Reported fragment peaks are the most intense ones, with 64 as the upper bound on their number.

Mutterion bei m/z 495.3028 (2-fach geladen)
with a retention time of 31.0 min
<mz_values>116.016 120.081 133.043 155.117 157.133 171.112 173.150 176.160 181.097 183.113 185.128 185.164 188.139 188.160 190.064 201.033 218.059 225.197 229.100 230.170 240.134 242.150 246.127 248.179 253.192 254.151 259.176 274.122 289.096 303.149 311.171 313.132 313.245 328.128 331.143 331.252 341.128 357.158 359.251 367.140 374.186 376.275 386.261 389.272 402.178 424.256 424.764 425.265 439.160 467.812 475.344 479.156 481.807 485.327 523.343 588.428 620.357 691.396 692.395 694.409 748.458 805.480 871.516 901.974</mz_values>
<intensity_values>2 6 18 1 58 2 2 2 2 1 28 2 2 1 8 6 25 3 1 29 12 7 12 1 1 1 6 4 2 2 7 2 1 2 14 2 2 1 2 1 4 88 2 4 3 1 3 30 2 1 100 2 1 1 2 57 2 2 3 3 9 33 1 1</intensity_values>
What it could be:
- LAGC(cam)LVK(tmt) (prob. 0.45)
- LAC(cam)GLVK(tmt) (prob. 0.30)
The order of two neighbouring residues is in doubt.
Observed mass: 988.591 Da
Peak identities (first sequence):
133.043  Imm-C(cam)
157.133  a2
185.128  b2
190.064  int. GC(cam)-CO
218.059  int. GC(cam)
230.170  tag ion
242.150  b3
246.127  int. C(cam)L-CO
274.122  int. C(cam)L
289.096  int. AGC(cam)
331.143  int. GC(cam)L
359.251  y1-NH3
374.186  a4
376.275  y1
402.178  b4
475.344  y2
588.428  y3
748.458  y4
805.480  y5

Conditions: Sample: Homo sapiens. Conditions of this sample: material: vitreous humor. The protein sample was treated with trypsin for digestion. Instrument: Orbitrap Exploris 480, HCD.